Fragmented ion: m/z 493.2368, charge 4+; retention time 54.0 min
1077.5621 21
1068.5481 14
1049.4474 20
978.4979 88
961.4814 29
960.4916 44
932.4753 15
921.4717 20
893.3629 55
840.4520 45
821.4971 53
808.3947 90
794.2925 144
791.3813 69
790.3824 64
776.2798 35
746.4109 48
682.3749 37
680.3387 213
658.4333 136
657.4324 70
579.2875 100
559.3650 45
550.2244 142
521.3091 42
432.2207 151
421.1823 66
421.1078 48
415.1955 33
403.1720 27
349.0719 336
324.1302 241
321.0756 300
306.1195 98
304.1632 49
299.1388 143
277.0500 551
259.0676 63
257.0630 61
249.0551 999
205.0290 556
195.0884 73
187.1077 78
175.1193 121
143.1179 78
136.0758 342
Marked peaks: 324.1302 (b3), 680.3387 (y5), 432.2207 (y3), 794.2925 (b7), 550.2244 (b5), 175.1193 (y1), 579.2875 (y4), 306.1195 (b3-H2O), 808.3947 (y6), 978.4979 (y8), 195.0884 (b2), 421.1823 (b4), 790.3824 (y6-H2O), 893.3629 (b8), 304.1632 (y2), 960.4916 (y8-H2O), 776.2798 (b7-H2O), 415.1955 (y3-NH3), 961.4814 (y8-NH3), 403.1720 (b4-H2O), 1077.5621 (y9), 921.4717 (y7), 1049.4474 (b10)
Putative peptide: HGEPEEDVVGLQTFQER
Match confidence: 99%
Not ruled out: nothing close
PTMs: none
Chemical formula: C84H128N24O31
Theoretical neutral mass: 1968.9177 Da
Precursor error: +0.2 ppm
Bond coverage: 14 of 16
Protein: Nuclear pore complex protein Nup155 (Nup155, Q99P88)
Taxon: Mus musculus
Residues the ladder does not order: H1-G2, E6-D7

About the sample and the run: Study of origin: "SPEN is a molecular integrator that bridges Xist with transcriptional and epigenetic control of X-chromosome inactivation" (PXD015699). The sample comes from Mus musculus. Nuclear extracts from 50 million cells, sonication and Benzonase digestion, overnight GFP-trap magnetic agarose immunoprecipitation, five washes. Sample details: material: nuclear extract; extract: GFP-trap immunoprecipitate. Cleaved with trypsin. The instrument in this experiment was Q Exactive HF-X; ions were fragmented by HCD.